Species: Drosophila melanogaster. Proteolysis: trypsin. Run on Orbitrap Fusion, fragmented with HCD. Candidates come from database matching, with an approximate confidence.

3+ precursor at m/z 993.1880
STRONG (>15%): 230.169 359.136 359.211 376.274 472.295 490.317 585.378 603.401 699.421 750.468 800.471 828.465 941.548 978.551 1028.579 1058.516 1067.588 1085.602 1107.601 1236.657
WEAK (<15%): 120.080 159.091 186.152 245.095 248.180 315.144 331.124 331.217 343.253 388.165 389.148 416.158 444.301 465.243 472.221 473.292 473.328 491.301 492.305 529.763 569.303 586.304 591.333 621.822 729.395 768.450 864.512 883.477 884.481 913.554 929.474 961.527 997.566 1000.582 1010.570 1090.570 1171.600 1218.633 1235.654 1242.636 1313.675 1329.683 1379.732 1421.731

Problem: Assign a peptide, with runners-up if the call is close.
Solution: (tmt)-ELINELSGPM(ox)NLWQENNFINK(tmt)
Est. probability: 99%
Runners-up: nothing close

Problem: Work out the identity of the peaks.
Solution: 376.274 y1, 490.317 y2, 603.401 y3, 750.468 y4, 864.512 y5, 978.551 y6, 1107.601 y7, 1235.654 y8, 1421.731 y9, 359.211 b1, 472.295 b2, 585.378 b3, 699.421 b4, 828.465 b5, 941.548 b6, 1028.579 b7, 1085.602 b8, 1329.683 b10, 473.292 y2-NH3, 961.527 y6-NH3, 1090.570 y7-NH3, 1218.633 y8-NH3, 1010.570 b7-H2O, 1067.588 b8-H2O, 1379.732 b11-CH4SO, 331.217 a1, 444.301 a2, 800.471 a5, 913.554 a6, 1000.582 a7, 245.095 int PM(ox), 315.144 int WQ, 359.136 int PM(ox)N, 389.148 int SGPM(ox), 416.158 int GPM(ox)N, 472.221 int PM(ox)NL, 120.080 imm F, 159.091 imm W, 230.169 whole tag, 1236.657 y8 isotope

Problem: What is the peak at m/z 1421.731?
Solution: That peak, m/z 1421.731, is y9: the last 9 residues (WQENNFINK), charge 1+.